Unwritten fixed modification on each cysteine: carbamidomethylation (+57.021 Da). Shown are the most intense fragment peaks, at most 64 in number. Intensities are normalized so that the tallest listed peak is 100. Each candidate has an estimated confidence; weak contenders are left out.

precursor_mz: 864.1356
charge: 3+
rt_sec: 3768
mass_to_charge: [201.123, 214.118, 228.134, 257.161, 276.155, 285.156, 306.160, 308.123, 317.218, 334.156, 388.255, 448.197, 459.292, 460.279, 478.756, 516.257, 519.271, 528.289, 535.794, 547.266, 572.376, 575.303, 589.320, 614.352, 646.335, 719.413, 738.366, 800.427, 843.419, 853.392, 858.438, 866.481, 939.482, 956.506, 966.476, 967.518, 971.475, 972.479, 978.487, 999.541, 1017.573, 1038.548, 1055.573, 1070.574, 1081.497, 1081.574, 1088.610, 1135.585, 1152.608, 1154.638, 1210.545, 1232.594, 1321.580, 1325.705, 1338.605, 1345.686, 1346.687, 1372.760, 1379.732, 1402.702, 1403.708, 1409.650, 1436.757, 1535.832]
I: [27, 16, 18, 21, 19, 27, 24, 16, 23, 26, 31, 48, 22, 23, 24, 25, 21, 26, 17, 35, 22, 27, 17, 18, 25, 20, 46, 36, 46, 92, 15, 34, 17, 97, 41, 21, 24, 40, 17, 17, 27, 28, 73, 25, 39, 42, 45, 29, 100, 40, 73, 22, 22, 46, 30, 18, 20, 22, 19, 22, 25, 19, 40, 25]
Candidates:
1. SLADKVDNLVVGGGIANTFM(+15.99)LAAGLK: very high, 99%
Elemental formula: C114H192N30O36S
Calculated monoisotopic mass: 2589.3836 Da
Error: +0.5 ppm
Bonds covered: 16 of 25
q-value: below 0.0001
Source protein: Phosphoglycerate kinase, plasmid (cbbKP, P50320)
Residues: 223-248
Protein's organism: Cupriavidus necator
Measured neutral mass: 2589.385 Da
Order taken from the database: S1-L2, A3-V6, D7-N8, N17-T18, G24-K26
Fragment matches: y3+ (317.22) | y4+ (388.26) | y5+ (459.29) | y6+ (572.38) | y7+ (719.41) | y8+ (866.48) | y10+ (1081.57) | y11+ (1152.61) | y14+ (1379.73) | y15+ (1436.76) | y16+ (1535.83) | b2+ (201.12) | b6+ (614.35) | b8+ (843.42) | b9+ (956.51) | b9++ (478.76) | b10+ (1055.57) | b10++ (528.29) | b11+ (1154.64) | b14+ (1325.71) | y10-CH4SO+ (1017.57) | y11-CH4SO+ (1088.61) | y11-NH3+ (1135.59) | y15-CH4SO+ (1372.76) | b9-NH3+ (939.48) | VGG internal (214.12) | NL internal (228.13) | GGGI internal (285.16)
Probable second peptide in the scan: WFNVVSYGLNAQEDIDYDALEK [z=3] - y2+ (276.16) | b2+ (334.16) | b3+ (448.20) | y4+ (460.28) | b4+ (547.27) | y5+ (575.30) | b5+ (646.34) | y6+ (738.37) | y7+ (853.39) | y8+ (966.48) | y9+ (1081.50) | y10+ (1210.55) | y11+ (1338.61) | y12+ (1409.65)

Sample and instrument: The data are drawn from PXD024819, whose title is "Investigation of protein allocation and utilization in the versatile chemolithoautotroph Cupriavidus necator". Organism(s): Cupriavidus necator H16. The sample: strain: H16 (DSM 428); genome: GCA_000009285.2; material: whole cells; setting: chemostat steady state; medium: minimal medium, ammonium limitation (fructose carbon source); dilution rate: 0.20 per hour. The digest was prepared with trypsin. Measured on Q Exactive HF (HCD).